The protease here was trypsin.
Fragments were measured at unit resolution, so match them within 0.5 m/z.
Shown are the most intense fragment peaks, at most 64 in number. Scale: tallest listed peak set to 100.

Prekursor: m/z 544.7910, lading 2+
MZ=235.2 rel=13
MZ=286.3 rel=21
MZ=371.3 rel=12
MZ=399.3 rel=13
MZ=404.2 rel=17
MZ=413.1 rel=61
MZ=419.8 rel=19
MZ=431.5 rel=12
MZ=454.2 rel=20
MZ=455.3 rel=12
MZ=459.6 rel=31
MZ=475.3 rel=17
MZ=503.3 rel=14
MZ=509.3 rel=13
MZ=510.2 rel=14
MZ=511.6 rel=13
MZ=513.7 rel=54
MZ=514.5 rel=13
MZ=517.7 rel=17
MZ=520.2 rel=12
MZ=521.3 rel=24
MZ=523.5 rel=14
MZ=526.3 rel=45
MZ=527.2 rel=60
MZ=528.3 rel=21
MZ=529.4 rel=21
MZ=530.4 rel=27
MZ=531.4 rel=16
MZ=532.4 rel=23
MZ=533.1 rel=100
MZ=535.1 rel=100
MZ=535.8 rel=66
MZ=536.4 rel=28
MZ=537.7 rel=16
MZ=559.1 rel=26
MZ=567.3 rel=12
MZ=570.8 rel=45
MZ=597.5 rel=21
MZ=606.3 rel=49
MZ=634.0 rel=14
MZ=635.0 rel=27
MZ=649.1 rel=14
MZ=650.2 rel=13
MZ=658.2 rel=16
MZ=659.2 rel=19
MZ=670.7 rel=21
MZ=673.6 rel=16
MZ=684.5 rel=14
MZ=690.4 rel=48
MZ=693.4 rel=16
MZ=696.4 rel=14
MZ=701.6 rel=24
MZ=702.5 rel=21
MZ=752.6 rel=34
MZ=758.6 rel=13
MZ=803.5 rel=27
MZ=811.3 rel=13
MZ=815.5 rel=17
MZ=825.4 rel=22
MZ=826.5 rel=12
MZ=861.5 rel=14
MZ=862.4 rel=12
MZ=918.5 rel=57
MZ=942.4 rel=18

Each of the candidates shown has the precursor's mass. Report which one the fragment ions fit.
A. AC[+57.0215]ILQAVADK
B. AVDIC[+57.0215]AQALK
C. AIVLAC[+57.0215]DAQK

B, sequence AVDIC[+57.0215]AQALK. Matches among the b and y ions: 3 for A, 11 for B and 2 for C.

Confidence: confident, 99%
Identified fragments: 286.3 b3, 371.3 a4, 399.3 b4, 459.6 y8++, 509.3 y9++, 530.4 y5, 535.8 prec-H2O++, 690.4 y6, 803.5 y7, 811.3 b8-H2O, 918.5 y8, 942.4 b9